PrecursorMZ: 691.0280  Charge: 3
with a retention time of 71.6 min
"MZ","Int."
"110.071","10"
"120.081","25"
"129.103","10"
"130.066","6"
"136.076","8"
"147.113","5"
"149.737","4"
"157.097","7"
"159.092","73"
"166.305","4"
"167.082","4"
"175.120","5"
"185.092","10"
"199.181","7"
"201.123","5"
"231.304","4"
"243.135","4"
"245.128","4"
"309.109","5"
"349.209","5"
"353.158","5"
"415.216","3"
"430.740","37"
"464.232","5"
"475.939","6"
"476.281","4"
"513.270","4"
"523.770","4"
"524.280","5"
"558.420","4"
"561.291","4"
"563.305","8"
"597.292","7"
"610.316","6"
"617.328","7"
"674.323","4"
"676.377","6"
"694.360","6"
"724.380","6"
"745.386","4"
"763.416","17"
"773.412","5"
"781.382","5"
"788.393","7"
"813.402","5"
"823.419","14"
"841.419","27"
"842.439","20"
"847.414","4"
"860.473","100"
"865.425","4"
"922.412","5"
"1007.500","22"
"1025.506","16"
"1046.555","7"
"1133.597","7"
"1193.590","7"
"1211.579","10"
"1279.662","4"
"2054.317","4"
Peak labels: 147.11 -> y1 +K | 349.21 -> y3 +TT | 464.23 -> y4 +D | 563.31 -> y5 +V | 676.38 -> y6 +L | 763.42 -> y7 +S | 860.47 -> y8 +P | 430.74 -> y8(2+) | 1046.56 -> y9 +W | 523.77 -> y9(2+) | 1133.60 -> y10 +S | 245.13 -> b2 +FP | 841.42 -> b8 | 1025.51 -> b10 +PS | 1211.58 -> b11 +W | 129.10 -> y1-H2O | 823.42 -> b8-H2O | 1007.50 -> b10-H2O | 1193.59 -> b11-H2O | 597.29 -> b11-H2O(2+) | 157.10 -> int(PS-CO) | 167.08 -> int(PS-H2O) | 185.09 -> int(PS) | 201.12 -> int(SL) | 415.22 -> int(SLVD) | 110.07 -> imm. H | 120.08 -> imm. F | 159.09 -> imm. W
Call: FPHLTSSAPSWPSLVDTTK - 0.90
Modifications: none; Molecular formula: C95H143N23O29; Calculated monoisotopic mass: 2070.0422 Da; Precursor error: +9.6 ppm; Matched intensity: 72%; Bond coverage: 11 of 18; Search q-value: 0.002; Source protein: Pre-mRNA 3'-end-processing factor FIP1 (Fip1l1, Q9D824); Precursor neutral mass: 2070.062 Da; Cleavage: one end was not made by the enzyme

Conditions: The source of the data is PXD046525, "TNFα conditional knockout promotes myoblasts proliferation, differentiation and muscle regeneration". Biological source: Mus musculus. Nuclear/cytoplasmic protein kit extraction, sonication, acetone precipitation, trypsin digestion, DTT/IAA; nanoLC (EASY-nLC 1200, 25 cm C18, 90 min gradient) on Orbitrap Exploris 480 with FAIMS (-45/-65 V), DDA top-25 HCD. Recorded for this sample: material: primary myoblasts; genotype: floxed control (Tnf flox); time: 2 days differentiation; extract: nuclear protein fraction. Protease: trypsin. Tandem mass spectra were obtained on Orbitrap Exploris 480 by means of HCD fragmentation.